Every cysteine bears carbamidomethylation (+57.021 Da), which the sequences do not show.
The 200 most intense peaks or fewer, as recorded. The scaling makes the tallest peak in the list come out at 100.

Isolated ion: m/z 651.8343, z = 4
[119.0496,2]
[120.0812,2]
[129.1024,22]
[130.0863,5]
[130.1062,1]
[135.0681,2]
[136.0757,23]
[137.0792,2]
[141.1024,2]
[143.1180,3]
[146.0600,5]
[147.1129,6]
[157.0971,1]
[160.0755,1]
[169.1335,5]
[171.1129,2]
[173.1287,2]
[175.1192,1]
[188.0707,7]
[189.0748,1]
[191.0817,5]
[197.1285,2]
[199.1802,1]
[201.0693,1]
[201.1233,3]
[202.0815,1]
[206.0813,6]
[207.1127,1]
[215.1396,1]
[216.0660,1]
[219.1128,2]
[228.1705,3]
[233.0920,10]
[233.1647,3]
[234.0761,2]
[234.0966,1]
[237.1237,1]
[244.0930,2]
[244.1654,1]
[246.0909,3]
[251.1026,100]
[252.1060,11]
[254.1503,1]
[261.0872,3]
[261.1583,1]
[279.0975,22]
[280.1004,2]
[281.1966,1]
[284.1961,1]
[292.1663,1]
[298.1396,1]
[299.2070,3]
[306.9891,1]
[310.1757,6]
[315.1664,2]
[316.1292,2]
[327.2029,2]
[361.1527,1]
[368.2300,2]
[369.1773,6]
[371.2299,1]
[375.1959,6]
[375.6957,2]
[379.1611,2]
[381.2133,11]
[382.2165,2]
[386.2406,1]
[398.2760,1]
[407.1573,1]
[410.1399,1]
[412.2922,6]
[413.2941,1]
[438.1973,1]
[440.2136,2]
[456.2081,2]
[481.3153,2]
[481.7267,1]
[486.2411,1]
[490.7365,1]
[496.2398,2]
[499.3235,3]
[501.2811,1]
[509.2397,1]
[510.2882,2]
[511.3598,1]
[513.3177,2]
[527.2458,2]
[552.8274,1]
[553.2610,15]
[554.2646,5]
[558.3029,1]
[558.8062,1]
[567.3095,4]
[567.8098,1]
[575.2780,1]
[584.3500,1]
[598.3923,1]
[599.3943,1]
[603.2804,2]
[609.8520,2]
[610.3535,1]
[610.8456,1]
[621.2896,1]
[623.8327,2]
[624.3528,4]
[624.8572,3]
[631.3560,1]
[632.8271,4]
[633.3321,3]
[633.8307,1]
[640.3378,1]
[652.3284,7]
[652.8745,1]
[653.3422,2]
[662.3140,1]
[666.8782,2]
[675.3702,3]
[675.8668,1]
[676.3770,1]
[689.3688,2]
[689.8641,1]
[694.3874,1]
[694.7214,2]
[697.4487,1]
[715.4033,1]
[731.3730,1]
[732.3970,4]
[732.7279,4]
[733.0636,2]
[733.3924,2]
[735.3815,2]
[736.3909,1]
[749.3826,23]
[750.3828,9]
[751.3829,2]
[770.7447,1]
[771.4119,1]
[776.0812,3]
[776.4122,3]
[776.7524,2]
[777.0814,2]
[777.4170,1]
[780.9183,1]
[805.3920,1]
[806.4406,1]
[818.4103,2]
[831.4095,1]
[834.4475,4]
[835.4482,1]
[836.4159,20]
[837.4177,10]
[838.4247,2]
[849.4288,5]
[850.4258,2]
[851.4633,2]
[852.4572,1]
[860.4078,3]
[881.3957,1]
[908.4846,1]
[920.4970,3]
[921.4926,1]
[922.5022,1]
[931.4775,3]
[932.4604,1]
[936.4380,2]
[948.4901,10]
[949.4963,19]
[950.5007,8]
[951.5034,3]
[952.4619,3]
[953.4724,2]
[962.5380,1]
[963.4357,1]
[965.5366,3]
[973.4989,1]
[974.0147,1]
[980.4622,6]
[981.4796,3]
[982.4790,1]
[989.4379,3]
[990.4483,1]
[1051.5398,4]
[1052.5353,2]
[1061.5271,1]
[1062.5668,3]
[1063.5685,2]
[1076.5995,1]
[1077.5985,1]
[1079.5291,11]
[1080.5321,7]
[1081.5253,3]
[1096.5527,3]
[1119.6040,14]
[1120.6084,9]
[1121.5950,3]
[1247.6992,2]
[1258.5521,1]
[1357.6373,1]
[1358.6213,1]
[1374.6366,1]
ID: DYMNGTGRYTVVKGIISPVGDAYK
Confidence: confident, 99%
Calculated monoisotopic mass: 2603.3054 Da
Precursor error: +1.0 ppm
Explained intensity: 65%
Protein: Nicotinamide/nicotinic acid mononucleotide adenylyltransferase 1 (NMNAT1, Q9HAN9)
Residues: 33-56
Neutral mass: 2603.308 Da
Assigned peaks: {"129.1024": "y1-H2O", "130.0863": "y1-NH3", "130.1062": "y1-H2O M+1", "136.0757": "imm. Y", "137.0792": "imm. Y M+1", "143.1180": "GI-CO internal", "147.1129": "y1", "157.0971": "VG internal", "169.1335": "PV-CO internal", "171.1129": "GI internal", "173.1287": "TV-CO internal", "197.1285": "PV internal", "201.1233": "TV internal", "228.1705": "VK internal", "244.0930": "GDA internal", "246.0909": "MN internal", "251.1026": "a2", "252.1060": "a2 M+1", "254.1503": "PVG internal", "261.0872": "b2-H2O", "279.0975": "b2", "280.1004": "b2 M+1", "284.1961": "GII internal", "292.1663": "y2-H2O", "299.2070": "KGI internal", "310.1757": "y2", "369.1773": "PVGD internal", "371.2299": "GIIS internal", "375.1959": "y7^2", "375.6957": "y7^2 M+1", "381.2133": "y3", "382.2165": "y3 M+1", "398.2760": "VKGI internal", "407.1573": "GDAY internal", "410.1399": "b3", "412.2922": "KGII internal", "413.2941": "KGII internal M+1", "440.2136": "PVGDA internal", "496.2398": "y4", "553.2610": "y5", "554.2646": "y5 M+1", "603.2804": "PVGDAY internal", "624.3528": "y12^2", "624.8572": "y12^2 M+1", "675.3702": "y19^3", "694.3874": "y20^3", "694.7214": "y20^3 M+1", "731.3730": "y7-H2O", "732.3970": "y21^3", "732.7279": "y21^3 M+1", "733.0636": "y21^3 M+2", "733.3924": "y21^3 M+3", "749.3826": "y7", "750.3828": "y7 M+1", "751.3829": "y7 M+2", "776.0812": "y22^3", "776.4122": "y22^3 M+1", "776.7524": "y22^3 M+2", "777.0814": "y22^3 M+3", "818.4103": "y8-H2O", "836.4159": "y8", "837.4177": "y8 M+1", "838.4247": "y8 M+2", "949.4963": "y9", "950.5007": "y9 M+1", "951.5034": "y9 M+2", "1119.6040": "y11", "1120.6084": "y11 M+1", "1247.6992": "y12", "1258.5521": "b11"}

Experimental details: organism=Homo sapiens. Enzyme used for proteolysis: trypsin. Spectra were acquired by HCD fragmentation.